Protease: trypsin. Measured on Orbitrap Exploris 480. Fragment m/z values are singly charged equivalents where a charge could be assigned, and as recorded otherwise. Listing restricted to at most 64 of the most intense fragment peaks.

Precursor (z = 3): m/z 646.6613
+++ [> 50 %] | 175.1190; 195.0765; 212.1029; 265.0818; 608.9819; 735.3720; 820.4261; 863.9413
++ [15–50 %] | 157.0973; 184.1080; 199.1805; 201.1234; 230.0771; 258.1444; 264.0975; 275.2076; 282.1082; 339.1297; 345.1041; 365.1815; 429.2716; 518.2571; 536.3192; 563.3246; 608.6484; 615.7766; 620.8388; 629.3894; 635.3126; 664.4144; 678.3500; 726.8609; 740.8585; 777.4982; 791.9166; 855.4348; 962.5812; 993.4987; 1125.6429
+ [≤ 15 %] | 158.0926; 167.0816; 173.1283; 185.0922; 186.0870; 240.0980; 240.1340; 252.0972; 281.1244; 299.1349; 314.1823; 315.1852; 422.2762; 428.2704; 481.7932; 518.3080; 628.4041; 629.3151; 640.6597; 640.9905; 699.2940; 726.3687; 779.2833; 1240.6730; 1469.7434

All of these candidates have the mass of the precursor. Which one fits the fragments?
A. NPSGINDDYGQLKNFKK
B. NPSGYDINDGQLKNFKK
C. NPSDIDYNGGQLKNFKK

Which one? A, NPSGINDDYGQLKNFKK. In terms of matched b and y ions, the counts are 19 for A, 12 for B and 11 for C.

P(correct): 99%
Annotated peaks:
157.0973 int. PS-CO
158.0926 int. GQ-CO
167.0816 int. PS-H2O
184.1080 a2
185.0922 int. PS
186.0870 int. GQ
195.0765 b2-NH3
212.1029 b2
230.0771 int. ND
240.1340 int. SGI-H2O
258.1444 int. SGI
275.2076 y2
281.1244 b3-H2O
282.1082 b3-NH3
299.1349 b3
339.1297 b4-NH3
345.1041 int. NDD
422.2762 y3
481.7932 y8²⁺
518.3080 y4-H2O
536.3192 y4
563.3246 y9²⁺
608.6484 y16³⁺
608.9819 y16³⁺+i
620.8388 y10²⁺
640.6597 prec-H2O³⁺
640.9905 prec-NH3³⁺
664.4144 y5
678.3500 y11²⁺
726.3687 y12-H2O²⁺
726.8609 y12-NH3²⁺
735.3720 y12²⁺
777.4982 y6
791.9166 y13²⁺
820.4261 y14²⁺
855.4348 y15-NH3²⁺
863.9413 y15²⁺
962.5812 y8
1125.6429 y9
1240.6730 y10
1469.7434 y12